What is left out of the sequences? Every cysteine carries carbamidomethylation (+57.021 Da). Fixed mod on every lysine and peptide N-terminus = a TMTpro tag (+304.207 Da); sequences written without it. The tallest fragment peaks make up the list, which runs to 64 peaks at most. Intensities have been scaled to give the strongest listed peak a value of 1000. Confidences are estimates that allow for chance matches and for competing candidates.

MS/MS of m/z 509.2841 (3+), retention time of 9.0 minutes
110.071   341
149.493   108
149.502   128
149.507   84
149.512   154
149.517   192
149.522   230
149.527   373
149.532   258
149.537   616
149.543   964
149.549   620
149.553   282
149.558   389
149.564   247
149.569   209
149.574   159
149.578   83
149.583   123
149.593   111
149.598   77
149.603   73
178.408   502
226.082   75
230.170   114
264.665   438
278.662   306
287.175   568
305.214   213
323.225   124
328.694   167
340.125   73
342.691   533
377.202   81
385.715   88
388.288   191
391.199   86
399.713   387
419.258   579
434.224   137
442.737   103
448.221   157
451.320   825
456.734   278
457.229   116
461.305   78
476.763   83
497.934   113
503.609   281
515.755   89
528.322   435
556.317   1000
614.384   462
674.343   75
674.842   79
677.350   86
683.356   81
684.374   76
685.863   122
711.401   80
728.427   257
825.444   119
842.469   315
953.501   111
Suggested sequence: GGHQNNYK - high, 90%
Modifications: only the fixed ones
Calculated monoisotopic mass: 1524.8294 Da
Precursor mass error: +0.7 ppm
Share of listed intensity explained: 43%
Precursor neutral mass: 1524.830 Da
Residues the ladder does not order: G1-G2
Annotated peaks:
  556.317 b3
  451.320 y1
  419.258 b2
  342.691 b4++
  614.384 y2
  528.322 a3
  399.713 b5++
  110.071 imm(H)
  842.469 y4
  278.662 b3++
  503.609 p-NH3+++
  456.734 b6++
  728.427 y3
  305.214 intact tag
  448.221 b6-NH3++
  825.444 y4-NH3
  953.501 y5-NH3
  391.199 b5-NH3++
  711.401 y3-NH3
  684.374 b4

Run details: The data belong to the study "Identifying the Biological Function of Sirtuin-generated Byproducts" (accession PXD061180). The sample was sourced from Homo sapiens. The sample was digested using trypsin. For these measurements the instrument was Orbitrap Fusion Lumos and fragmentation was done by HCD.